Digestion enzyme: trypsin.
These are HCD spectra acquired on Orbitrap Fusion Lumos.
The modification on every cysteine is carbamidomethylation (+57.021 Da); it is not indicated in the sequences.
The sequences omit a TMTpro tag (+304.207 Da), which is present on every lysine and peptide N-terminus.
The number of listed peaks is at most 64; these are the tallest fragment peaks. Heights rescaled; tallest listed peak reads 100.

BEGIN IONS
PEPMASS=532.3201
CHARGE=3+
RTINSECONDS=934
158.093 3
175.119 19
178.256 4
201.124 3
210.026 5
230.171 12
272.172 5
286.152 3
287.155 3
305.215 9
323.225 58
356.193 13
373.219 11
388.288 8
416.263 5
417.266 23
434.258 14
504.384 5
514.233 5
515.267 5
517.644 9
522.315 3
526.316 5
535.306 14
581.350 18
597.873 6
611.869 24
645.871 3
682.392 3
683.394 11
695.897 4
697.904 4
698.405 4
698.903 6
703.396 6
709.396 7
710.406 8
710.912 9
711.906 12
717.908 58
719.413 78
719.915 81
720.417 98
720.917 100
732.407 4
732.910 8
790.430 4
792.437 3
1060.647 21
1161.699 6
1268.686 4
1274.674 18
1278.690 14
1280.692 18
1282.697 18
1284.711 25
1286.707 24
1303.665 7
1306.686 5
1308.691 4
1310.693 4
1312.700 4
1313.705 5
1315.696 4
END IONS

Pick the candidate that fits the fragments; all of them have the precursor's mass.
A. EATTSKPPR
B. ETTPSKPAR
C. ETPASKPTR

(C)
b and y ion matches: 6 for A, 7 for B and 10 for C.

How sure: 0.99
What each peak is:
611.869 → b6^2
1060.647 → y7
175.119 → y1
581.350 → y8^2
434.258 → b1
535.306 → b2
356.193 → y3-NH3
373.219 → y3
305.215 → cleaved tag
703.396 → b4
1161.699 → y8
526.316 → p-H2O^3
790.430 → b5
158.093 → y1-NH3
522.315 → y7-NH3^2